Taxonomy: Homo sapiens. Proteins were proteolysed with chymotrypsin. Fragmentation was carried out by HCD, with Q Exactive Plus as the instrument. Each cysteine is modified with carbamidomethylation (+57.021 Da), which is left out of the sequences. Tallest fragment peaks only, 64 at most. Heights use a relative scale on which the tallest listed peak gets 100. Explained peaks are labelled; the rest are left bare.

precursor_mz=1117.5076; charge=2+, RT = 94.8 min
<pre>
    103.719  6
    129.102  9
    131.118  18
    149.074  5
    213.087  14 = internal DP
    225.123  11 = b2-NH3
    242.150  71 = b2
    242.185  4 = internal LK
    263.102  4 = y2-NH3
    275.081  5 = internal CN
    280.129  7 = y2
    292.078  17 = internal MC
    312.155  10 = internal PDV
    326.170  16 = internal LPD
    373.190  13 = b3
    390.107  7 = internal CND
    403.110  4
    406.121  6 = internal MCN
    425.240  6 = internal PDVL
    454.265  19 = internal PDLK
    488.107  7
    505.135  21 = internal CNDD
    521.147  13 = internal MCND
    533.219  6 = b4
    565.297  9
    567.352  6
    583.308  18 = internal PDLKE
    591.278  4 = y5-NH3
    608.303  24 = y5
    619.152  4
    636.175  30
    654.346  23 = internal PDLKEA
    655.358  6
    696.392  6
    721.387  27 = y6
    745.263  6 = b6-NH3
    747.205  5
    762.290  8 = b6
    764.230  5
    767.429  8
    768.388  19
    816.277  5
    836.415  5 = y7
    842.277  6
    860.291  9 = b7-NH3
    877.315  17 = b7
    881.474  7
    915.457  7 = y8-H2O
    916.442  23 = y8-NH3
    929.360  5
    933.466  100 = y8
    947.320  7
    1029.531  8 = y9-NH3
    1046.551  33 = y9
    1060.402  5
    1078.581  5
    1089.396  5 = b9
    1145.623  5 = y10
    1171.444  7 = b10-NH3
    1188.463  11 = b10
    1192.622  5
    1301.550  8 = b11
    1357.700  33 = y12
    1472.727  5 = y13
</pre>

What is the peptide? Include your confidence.
LQMCNDDPDVLPDLKEANF
Assignment confidence: confident, 99%
Competing matches: none in contention